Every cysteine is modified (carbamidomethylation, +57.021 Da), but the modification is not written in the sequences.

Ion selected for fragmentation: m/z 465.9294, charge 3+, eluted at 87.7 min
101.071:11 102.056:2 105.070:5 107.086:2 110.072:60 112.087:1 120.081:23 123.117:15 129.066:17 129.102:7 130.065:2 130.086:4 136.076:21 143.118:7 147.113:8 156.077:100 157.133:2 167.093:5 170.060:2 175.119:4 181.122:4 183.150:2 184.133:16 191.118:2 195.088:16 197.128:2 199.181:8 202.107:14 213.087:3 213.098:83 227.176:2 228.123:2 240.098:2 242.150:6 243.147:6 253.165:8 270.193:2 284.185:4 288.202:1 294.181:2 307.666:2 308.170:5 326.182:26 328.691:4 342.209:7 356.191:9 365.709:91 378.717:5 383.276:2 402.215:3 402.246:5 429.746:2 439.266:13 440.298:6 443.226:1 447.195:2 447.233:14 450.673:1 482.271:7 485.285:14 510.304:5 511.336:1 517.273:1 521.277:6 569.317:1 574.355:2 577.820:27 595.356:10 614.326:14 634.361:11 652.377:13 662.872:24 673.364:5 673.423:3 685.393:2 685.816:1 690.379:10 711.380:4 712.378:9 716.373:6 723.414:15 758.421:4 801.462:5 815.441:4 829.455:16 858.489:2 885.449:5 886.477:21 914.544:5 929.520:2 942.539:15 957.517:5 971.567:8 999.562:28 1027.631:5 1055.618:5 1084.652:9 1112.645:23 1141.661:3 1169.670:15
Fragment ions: y1 156.077; y2 213.098; y3 326.182; y4 439.266; y5 510.304; y6 673.364; y8 885.449; y8^2+ 443.226; y9^2+ 521.277; y10^2+ 577.820; y11^2+ 634.361; y12^2+ 662.872; b2 129.066; b3 242.150; b5 511.336; b7 723.414; b8 886.477; b9 957.517; y2-H2O 195.088; y3-H2O 308.170; a2 101.071; a9 929.520; int LL-CO 199.181; int PD 213.087; int LL 227.176; int LR 270.193; int LLR 383.276; int GLLR 440.298; int LRPD 482.271; imm. H 110.072; imm. R-NH3 112.087; imm. Y 136.076
Best candidate: AGLLRPDYALLGH
Match probability: 0.99
Close rivals: none
Elemental formula: C64H102N18O17
Theoretical neutral mass: 1394.7670 Da
Error: -0.5 ppm
Matched intensity: 49%
From protein: N-acetylmuramoyl-L-alanine amidase (PGLYRP2, Q96PD5)
Position in protein: 510-522

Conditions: The specimen is from Homo sapiens. Experimental condition: extract: depleted plasma, basic reversed-phase peptide fraction; fraction: 4. These are HCD spectra.